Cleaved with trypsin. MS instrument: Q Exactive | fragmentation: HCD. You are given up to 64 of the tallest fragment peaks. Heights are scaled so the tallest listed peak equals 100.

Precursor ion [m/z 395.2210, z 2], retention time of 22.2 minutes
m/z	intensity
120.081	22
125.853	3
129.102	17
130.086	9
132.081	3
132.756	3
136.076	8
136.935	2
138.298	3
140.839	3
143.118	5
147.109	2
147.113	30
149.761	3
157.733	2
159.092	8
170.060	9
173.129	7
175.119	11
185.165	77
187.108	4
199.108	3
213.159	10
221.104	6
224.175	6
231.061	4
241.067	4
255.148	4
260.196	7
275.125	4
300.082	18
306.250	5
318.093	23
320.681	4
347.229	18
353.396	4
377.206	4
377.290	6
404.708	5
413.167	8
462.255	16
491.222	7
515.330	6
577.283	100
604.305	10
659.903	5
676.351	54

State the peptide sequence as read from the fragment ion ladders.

Precursor: m/z 395.2210; charge: 2+; neutral mass: 788.427 Da.

For the y series, read from the C-terminus and start from water plus a proton (19.018):
y1 147.113: +128.095 = K
y2 260.196: +113.083 = L/I
y3 347.229: +87.033 = S
y4 462.255: +115.026 = D
y5 577.283: +115.028 = D
y6 676.351: +99.068 = V
Remaining mass between the last y ion and MH+: 113.08 = L/I

The peptide that matches is LVDDSIK, with a calculated mass of 788.428 Da. Caveat: nothing in these steps tells L from I.

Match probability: 0.99
Annotation: y1 at 147.113 | y2 at 260.196 | y3 at 347.229 | y4 at 462.255 | y5 at 577.283 | y6 at 676.351 | b2 at 213.159 | y1-H2O at 129.102 | y1-NH3 at 130.086 | a2 at 185.165 | int DD at 231.061 | int DDS-H2O at 300.082 | int DDS at 318.093